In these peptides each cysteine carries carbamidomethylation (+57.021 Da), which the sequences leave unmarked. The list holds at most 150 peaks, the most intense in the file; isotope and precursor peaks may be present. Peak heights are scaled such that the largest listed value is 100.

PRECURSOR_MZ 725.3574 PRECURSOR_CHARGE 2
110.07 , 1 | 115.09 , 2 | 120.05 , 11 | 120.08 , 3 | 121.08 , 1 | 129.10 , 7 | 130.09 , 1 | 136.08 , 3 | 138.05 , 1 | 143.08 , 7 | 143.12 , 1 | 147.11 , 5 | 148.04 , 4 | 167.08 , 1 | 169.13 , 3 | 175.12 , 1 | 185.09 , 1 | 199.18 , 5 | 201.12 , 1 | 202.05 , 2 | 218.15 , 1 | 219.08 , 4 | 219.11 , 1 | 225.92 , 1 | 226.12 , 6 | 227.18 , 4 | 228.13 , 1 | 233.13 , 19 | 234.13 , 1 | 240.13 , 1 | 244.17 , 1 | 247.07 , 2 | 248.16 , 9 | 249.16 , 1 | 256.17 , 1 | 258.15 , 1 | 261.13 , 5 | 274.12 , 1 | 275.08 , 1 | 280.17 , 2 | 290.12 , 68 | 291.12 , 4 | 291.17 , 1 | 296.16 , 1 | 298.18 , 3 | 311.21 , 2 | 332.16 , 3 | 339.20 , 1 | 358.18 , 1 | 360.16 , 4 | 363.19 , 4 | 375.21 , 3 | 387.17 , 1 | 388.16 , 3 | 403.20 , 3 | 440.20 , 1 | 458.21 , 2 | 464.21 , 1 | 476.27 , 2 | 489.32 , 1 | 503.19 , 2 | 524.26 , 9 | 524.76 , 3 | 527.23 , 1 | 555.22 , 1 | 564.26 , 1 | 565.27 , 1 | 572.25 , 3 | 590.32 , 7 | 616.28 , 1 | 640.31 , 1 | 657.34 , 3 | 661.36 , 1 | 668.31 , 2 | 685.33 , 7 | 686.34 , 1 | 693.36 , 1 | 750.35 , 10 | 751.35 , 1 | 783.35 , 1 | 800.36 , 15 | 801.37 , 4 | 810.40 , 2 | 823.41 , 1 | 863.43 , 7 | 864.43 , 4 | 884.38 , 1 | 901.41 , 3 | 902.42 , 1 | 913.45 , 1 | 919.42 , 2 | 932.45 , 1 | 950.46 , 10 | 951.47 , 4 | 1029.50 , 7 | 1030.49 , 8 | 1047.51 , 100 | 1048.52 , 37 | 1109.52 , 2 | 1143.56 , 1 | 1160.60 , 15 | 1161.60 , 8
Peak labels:
147.11 y1 +K
248.16 y2 +T
363.19 y3 +D
476.27 y4 +L
590.32 y5 +N
750.35 y6 +C
863.43 y7 +L
950.46 y8 +S
1047.51 y9 +P
524.26 y9^2
1160.60 y10 +L
143.08 b2 +AA
290.12 b3 +M(ox)
403.20 b4 +L
129.10 y1-H2O
130.09 y1-NH3
932.45 y8-H2O
1029.50 y9-H2O
1030.49 y9-NH3
1143.56 y10-NH3
226.12 b3-CH4SO
339.20 b4-CH4SO
115.09 a2
375.21 a4
693.36 p-CH4SO^2
167.08 int. PS-H2O
185.09 int. PS
201.12 int. SL
219.08 int. AM(ox)
228.13 int. NL
233.13 int. M(ox)L-CO
261.13 int. M(ox)L
274.12 int. LC
275.08 int. CN
280.17 int. LPS-H2O
298.18 int. LPS
332.16 int. AM(ox)L
358.18 int. M(ox)LP
388.16 int. LCN
458.21 int. PSLC
503.19 int. CNLD
572.25 int. PSLCN
685.33 int. PSLCNL
234.13 int. M(ox)L-CO isotope
291.12 b3 isotope
524.76 y9^2 isotope
686.34 int. PSLCNL isotope
751.35 y6 isotope
864.43 y7 isotope
951.47 y8 isotope
1048.52 y9 isotope
1161.60 y10 isotope
Top candidate: AAM(ox)LPSLCNLDTK
Match probability: 99%
Modified residues: oxidation on M3 | Calculated monoisotopic mass: 1448.7003 Da | Backbone bonds with an ion: 11 of 12 | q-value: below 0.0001 | Measured neutral mass: 1448.700 Da | Order not shown by the fragments: none

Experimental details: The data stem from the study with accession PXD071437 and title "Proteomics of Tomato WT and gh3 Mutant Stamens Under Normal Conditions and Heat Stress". organism=Solanum lycopersicum. Sample conditions: strain: Micro-Tom; material: stamens from 10 mm floral buds. Digestion was done with trypsin. The data come from Q Exactive.